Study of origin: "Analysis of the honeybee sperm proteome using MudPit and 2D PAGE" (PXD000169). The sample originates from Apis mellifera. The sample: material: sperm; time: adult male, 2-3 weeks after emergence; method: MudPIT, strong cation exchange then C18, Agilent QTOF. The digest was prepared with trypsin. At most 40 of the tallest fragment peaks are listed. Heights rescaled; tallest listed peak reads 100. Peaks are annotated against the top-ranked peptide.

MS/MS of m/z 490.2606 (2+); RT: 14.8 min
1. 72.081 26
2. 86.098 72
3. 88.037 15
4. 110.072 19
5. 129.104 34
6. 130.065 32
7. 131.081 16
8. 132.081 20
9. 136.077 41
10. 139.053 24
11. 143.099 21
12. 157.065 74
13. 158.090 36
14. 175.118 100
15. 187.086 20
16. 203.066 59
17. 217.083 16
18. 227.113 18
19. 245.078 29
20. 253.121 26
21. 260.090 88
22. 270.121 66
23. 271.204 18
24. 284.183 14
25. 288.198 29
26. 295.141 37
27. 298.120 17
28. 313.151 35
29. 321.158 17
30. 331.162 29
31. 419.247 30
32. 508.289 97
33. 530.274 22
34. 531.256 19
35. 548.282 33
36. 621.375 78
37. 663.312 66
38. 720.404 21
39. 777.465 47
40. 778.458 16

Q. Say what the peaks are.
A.
imm(V): 72.081
imm(L/I): 86.098
imm(D): 88.037
imm(Y): 136.077
y1-NH3: 158.090
y1: 175.118
b2: 203.066
b3: 260.090
y2-NH3: 321.158
y4: 508.289
y5: 621.375
y7: 777.465
y7 13C: 778.458

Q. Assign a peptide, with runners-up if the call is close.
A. SDGVLGLYR
Match probability: 99%